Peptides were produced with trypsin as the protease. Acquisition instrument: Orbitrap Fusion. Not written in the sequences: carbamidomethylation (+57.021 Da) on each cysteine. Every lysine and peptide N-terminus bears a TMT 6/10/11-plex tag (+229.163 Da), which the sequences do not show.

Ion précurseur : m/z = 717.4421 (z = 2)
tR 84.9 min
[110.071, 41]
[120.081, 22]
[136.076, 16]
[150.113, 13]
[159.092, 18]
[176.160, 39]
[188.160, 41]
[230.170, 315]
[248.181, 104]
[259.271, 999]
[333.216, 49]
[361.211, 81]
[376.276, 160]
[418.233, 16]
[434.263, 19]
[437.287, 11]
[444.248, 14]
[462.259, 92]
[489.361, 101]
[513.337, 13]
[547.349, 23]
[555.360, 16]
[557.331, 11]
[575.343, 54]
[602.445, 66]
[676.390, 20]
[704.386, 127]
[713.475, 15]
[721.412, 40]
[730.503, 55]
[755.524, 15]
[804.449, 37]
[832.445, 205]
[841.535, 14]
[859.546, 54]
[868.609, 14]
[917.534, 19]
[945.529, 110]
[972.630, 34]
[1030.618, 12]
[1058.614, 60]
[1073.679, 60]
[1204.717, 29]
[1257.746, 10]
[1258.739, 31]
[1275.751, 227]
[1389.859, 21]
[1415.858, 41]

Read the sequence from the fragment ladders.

In neutral form, the 2+ precursor at m/z 717.4421 has a mass of 1432.870 Da.

Here is the y series, read from the C-terminus and starting from water plus a proton (19.018):
y1 376.276: +357.258 = K(+229.16)
y2 489.361: +113.085 = L/I
y3 602.445: +113.084 = L/I
y4 730.503: +128.058 = Q
y5 859.546: +129.043 = E
y6 972.630: +113.084 = L/I
y7 1073.679: +101.049 = T
Whole peptide (MH+) minus the last y ion: 360.20 = M with the terminal +229.16

Starting from a proton (1.007), the b series reads from the N-terminus:
b1 361.211: +360.204 = M with the terminal +229.16
b2 462.259: +101.048 = T
b3 575.343: +113.084 = L/I
b4 704.386: +129.043 = E
b5 832.445: +128.059 = Q
b6 945.529: +113.084 = L/I
b7 1058.614: +113.085 = L/I
Step from the last b ion to MH+ less water: 357.25 = K(+229.16)

MTLEQLLK is the matched peptide, and its calculated mass is 1432.873 Da. The mass differences alone cannot distinguish L from I.

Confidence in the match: 0.99
Matched peaks:
mz,ion
230.17,tag ion
333.22,a1
361.21,b1
376.28,y1
434.26,a2
444.25,b2-H2O
462.26,b2
489.36,y2
547.35,a3
557.33,b3-H2O
575.34,b3
602.45,y3
676.39,a4
704.39,b4
713.48,y4-NH3
730.50,y4
804.45,a5
832.45,b5
841.54,y5-H2O
859.55,y5
917.53,a6
945.53,b6
972.63,y6
1030.62,a7
1058.61,b7
1073.68,y7